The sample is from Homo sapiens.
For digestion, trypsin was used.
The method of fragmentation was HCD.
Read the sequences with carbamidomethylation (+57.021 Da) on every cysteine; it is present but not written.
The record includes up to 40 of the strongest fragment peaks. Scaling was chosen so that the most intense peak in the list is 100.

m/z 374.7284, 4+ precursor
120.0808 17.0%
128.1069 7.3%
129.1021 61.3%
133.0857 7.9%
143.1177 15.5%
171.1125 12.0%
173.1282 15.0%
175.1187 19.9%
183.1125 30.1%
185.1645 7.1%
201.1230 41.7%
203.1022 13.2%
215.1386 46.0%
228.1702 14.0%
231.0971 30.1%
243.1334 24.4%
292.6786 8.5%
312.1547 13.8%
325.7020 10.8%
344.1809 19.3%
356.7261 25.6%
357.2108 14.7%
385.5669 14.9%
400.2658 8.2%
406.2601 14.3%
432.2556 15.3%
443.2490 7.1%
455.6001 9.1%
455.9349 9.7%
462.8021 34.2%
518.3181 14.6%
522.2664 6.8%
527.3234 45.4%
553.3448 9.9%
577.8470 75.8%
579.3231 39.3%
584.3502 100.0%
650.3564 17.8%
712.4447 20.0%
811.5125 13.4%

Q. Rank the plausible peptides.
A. LEVTEIVKPSPKR
How sure: secure, 99%

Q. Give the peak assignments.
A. 173.1282 (int VT-CO), 175.1187 (y1), 183.1125 (int VT-H2O), 201.1230 (int VT), 203.1022 (int TE-CO), 215.1386 (a2), 228.1702 (int VK), 231.0971 (int TE), 243.1334 (b2), 292.6786 (y5^2+), 344.1809 (int TEI), 356.7261 (y6^2+), 385.5669 (y10^3+), 400.2658 (y3), 406.2601 (y7^2+), 443.2490 (b4), 462.8021 (y8^2+), 518.3181 (y9-H2O^2+), 527.3234 (y9^2+), 577.8470 (y10^2+), 584.3502 (y5), 712.4447 (y6), 811.5125 (y7)